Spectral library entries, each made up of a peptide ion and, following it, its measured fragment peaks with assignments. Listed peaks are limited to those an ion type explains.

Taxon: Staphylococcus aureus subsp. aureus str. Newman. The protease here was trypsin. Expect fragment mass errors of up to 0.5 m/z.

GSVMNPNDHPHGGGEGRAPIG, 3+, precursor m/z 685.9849
226.07 2 b(3)-H2O
516.35 31 b(10)-H2O^2+
553.03 5 y(12)^2+
561.41 8 y(17)^3+ or b(17)-H2O^3+
570.51 6 y(6)
621.62 10 y(13)^2+
638.27 13 y(19)^3+
736.15 5 y(15)^2+
784.63 100 y(16)^2+
841.64 53 y(17)^2+
870.53 3 y(10)
907.25 39 y(18)^2+
1104.75 2 y(12)
Reliability: 99%

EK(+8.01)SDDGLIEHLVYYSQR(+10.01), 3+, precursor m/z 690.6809
238.23 4 a(2)
248.27 7 b(2)-H2O
425.03 9 b(8)-H2O^2+
538.53 30 y(8)^2+
557.78 46 b(14)^3+ or b(10)-H2O^2+
563.55 34 y(4)
565.47 18 b(5)-H2O
603.04 21 y(9)^2+
614.33 28 b(11)-H2O^2+
672.72 43 b(12)^2+
726.38 86 y(5)
727.41 12 y(5) M+1
744.57 61 y(12)^2+
801.89 26 y(13)^2+
825.54 52 y(6)
826.53 16 y(6) M+1
859.55 22 y(14)^2+
894.23 18 y(15)-H2O^2+
903.27 100 y(15)^2+
938.66 24 y(7)
1075.73 5 y(8)
1076.81 4 y(8) M+1
Reliability: 99%

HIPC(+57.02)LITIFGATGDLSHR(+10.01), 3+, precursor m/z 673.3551
251.10 5 b(2)
409.27 3 y(3)
462.52 2 y(9)^2+
576.83 2 b(10)^2+
694.42 3 y(6)
734.59 5 b(6)
795.39 4 y(7)
817.42 3 b(7)-H2O
875.59 5 y(16)-H2O^2+
884.55 100 y(16)^2+
923.52 5 y(9)
948.67 2 b(8)
1070.59 3 y(10)
Reliability: 99%